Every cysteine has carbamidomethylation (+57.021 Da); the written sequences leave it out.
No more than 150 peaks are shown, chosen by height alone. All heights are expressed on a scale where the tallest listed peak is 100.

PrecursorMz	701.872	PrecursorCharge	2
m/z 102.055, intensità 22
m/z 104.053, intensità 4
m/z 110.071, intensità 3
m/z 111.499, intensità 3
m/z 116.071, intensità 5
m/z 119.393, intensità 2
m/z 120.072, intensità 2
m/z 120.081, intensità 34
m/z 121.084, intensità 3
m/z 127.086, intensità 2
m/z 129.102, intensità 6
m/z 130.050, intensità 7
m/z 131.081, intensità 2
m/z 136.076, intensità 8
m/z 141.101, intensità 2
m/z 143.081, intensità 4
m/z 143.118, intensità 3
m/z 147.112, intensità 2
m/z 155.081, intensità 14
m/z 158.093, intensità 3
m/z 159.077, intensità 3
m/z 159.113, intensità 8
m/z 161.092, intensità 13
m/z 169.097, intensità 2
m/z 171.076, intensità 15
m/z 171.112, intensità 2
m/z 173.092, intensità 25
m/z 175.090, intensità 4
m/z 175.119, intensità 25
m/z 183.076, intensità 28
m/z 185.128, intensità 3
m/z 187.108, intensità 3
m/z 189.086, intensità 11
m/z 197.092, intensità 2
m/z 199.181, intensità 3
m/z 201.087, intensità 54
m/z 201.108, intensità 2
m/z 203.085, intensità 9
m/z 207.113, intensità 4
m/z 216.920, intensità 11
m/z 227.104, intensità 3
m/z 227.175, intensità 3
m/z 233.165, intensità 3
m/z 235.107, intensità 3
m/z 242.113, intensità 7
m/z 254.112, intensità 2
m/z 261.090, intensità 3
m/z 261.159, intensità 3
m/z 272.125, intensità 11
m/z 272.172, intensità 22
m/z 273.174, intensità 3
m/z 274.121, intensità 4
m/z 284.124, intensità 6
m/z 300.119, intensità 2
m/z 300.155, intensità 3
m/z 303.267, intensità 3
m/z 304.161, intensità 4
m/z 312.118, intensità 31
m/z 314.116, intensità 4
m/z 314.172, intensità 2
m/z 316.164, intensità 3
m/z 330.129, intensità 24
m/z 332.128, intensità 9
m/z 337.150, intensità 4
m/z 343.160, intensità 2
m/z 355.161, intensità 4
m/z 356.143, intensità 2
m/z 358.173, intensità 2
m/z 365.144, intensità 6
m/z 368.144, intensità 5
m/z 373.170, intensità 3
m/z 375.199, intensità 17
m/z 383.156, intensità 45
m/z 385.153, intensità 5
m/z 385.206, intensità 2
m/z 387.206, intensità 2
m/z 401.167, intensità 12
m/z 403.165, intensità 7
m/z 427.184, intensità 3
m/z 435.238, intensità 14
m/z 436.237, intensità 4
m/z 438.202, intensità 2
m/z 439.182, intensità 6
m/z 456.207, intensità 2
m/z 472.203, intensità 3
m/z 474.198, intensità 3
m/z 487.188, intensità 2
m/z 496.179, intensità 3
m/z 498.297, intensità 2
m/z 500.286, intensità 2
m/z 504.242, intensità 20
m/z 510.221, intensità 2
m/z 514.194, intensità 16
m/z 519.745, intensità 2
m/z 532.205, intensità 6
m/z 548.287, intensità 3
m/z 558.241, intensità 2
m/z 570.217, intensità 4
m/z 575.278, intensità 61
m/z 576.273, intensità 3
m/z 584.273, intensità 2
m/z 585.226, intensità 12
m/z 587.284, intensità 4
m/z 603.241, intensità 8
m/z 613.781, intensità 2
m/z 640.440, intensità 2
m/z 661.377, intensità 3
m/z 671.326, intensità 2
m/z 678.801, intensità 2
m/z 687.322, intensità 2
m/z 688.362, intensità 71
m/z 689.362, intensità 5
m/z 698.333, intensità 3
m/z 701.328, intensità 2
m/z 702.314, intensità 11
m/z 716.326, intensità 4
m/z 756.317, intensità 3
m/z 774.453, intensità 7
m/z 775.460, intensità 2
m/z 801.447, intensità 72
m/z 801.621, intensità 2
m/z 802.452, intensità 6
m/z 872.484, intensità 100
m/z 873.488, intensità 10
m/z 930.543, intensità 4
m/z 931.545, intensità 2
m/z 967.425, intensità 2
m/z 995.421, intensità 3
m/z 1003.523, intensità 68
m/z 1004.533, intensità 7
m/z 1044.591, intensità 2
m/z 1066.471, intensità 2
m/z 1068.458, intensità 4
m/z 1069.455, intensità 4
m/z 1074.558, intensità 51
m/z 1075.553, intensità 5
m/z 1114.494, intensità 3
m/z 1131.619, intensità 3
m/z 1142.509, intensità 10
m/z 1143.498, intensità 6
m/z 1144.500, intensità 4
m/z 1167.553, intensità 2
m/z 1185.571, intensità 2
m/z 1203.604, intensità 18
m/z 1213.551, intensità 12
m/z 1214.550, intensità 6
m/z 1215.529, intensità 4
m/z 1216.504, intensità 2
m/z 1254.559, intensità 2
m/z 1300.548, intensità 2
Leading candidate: EAASNGVLLLMER
ID confidence: 0.99
Modifications: none; Elemental formula: C59H103N17O20S; Matched intensity: 15%; Protein match: Cerebellin-2 (CBLN2, Q8IUK8); Protein positions: 182-194; Species: Homo sapiens; Neutral mass: 1401.729 Da
Explained peaks: 102.06 a1, 104.05 immonium M, 158.09 y1-NH3, 173.09 a2, 175.12 y1, 183.08 b2-H2O, 201.09 b2, 254.11 b3-H2O, 272.13 b3, 304.16 y2, 548.29 y4, 661.38 y5, 774.45 y6, 775.46 y6+i, 930.54 y8, 931.55 y8+i, 1044.59 y9, 1131.62 y10
Apparently also in the isolation window: EAEAMALLAEAER, 2+, precursor 702.34. Ions: 330.13 b3, 375.20 y3, 401.17 b4, 504.24 y4, 532.21 b5, 575.28 y5, 603.24 b6, 688.36 y6, 716.33 b7, 801.45 y7, 872.48 y8, 1003.52 y9, 1074.56 y10, 1203.60 y11

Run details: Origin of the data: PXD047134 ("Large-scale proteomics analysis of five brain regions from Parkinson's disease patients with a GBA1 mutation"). The biological material was derived from Homo sapiens. Sample conditions: material: brain tissue; clinical group: idiopathic Parkinson's disease. The digestion used trypsin. Fragmentation: HCD; instrument: Q Exactive HF.